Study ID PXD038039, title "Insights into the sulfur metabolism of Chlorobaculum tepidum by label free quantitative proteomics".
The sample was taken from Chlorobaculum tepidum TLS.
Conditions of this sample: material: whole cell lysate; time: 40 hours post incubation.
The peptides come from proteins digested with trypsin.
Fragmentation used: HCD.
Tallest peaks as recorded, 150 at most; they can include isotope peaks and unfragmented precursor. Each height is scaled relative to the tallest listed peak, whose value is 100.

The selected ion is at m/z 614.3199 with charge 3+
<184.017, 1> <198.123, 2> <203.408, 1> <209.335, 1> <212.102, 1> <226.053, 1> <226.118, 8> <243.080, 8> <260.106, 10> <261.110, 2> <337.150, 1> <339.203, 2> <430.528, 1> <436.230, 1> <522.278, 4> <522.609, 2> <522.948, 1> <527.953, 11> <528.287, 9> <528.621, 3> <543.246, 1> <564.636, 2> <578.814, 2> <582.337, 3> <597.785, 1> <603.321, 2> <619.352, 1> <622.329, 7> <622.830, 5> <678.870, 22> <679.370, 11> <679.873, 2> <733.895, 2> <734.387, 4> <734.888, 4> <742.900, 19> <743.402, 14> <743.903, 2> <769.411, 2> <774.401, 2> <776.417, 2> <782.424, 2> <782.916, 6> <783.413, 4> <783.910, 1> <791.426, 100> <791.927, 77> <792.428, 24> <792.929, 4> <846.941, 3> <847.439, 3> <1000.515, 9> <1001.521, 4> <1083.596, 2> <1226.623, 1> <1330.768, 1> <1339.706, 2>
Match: MQPQLSRPQTASNQVR
Confidence in the match: strong, 90%
Molecular formula: C75H129N27O25S | Theoretical neutral mass: 1839.9374 Da | Precursor mass error: +0.3 ppm | Explained intensity: 93% | Source protein: P840 reaction center 17 kDa protein (pscD, Q8KEP5) | Location: 1-16 | Taxon: Chlorobaculum tepidum | Neutral mass: 1839.938 Da
Matched peaks: 198.12 -> internal QP-CO, 226.12 -> internal QP, 243.08 -> b2-NH3, 260.11 -> b2, 261.11 -> b2 iso1, 339.20 -> internal PQL, 527.95 -> y14+++, 528.29 -> y14+++ iso1, 528.62 -> y14+++ iso2, 578.81 -> y10++, 582.34 -> internal PQLSR, 603.32 -> y5, 622.33 -> y11++, 622.83 -> y11++ iso1, 678.87 -> y12++, 679.37 -> y12++ iso1, 679.87 -> y12++ iso2, 733.90 -> y13-H2O++, 734.39 -> y13-NH3++, 734.89 -> y13-NH3++ iso1, 742.90 -> y13++, 743.40 -> y13++ iso1, 743.90 -> y13++ iso2, 782.42 -> y14-H2O++, 782.92 -> y14-NH3++, 783.41 -> y14-NH3++ iso1, 783.91 -> y14-NH3++ iso2, 791.43 -> y14++, 791.93 -> y14++ iso1, 792.43 -> y14++ iso2, 792.93 -> y14++ iso3, 846.94 -> y15-NH3++, 847.44 -> y15-NH3++ iso1, 1000.52 -> y9, 1001.52 -> y9 iso1, 1226.62 -> y11-NH3, 1339.71 -> y12-NH3